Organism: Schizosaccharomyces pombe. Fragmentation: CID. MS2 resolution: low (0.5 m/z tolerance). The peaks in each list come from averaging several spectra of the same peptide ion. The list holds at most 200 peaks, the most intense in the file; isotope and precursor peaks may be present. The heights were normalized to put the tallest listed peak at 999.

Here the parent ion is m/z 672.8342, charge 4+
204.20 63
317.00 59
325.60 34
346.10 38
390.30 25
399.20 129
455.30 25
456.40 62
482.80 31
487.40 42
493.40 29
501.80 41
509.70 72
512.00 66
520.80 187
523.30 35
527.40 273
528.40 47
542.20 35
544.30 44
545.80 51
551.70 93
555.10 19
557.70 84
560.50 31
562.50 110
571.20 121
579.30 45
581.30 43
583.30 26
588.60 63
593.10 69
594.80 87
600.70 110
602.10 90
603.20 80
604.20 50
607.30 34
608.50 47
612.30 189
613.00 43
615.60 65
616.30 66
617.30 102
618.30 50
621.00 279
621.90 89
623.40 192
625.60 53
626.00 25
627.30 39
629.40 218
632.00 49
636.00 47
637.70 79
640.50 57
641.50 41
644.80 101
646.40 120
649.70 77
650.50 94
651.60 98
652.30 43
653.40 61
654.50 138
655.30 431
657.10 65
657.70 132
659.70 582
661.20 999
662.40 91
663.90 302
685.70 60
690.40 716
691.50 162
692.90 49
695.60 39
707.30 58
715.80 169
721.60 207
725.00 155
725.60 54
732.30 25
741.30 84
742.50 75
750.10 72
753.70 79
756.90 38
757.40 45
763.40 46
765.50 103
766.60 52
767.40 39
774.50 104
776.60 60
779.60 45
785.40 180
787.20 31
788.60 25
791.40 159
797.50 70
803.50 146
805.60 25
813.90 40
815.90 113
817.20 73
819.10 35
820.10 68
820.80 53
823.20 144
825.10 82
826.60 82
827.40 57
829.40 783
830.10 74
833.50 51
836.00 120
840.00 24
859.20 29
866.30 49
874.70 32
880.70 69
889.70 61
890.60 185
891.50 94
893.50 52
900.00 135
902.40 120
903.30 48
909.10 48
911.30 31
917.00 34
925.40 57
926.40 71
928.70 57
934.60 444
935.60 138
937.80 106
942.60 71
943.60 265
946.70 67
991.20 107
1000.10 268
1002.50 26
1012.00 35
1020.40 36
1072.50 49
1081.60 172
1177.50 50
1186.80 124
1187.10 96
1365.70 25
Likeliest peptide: GHSPAEAFNETVEEATQSLYPLIGK
Posterior probability: 99%
Other contenders: none found
Modified residues: none | Calculated monoisotopic mass: 2687.3079 Da | Intensity explained: 30% | Cleavages seen: 13 of 24
Marked peaks: y2 = 204.20 | y5 = 527.40 | y6 = 690.40 | y7 = 803.50 | y8 = 890.60 | y13^2 = 725.00 | y14^2 = 774.50 | y15^2 = 825.10 | b6 = 579.30 | b7 = 650.50 | b8 = 797.50 | b8^2 = 399.20 | b10^2 = 520.80 | b11^2 = 571.20 | b12^2 = 621.00 | b16^2 = 836.00 | b17^2 = 900.00 | b18^2 = 943.60 | b19^2 = 1000.10 | b20^2 = 1081.60 | b22^2 = 1186.80 | b18-H2O^2 = 934.60 | b19-H2O^2 = 991.20 | b15^2 or y7-H2O = 785.40 | y5 isotope = 528.40 | y6 isotope = 691.50 | y8 isotope = 891.50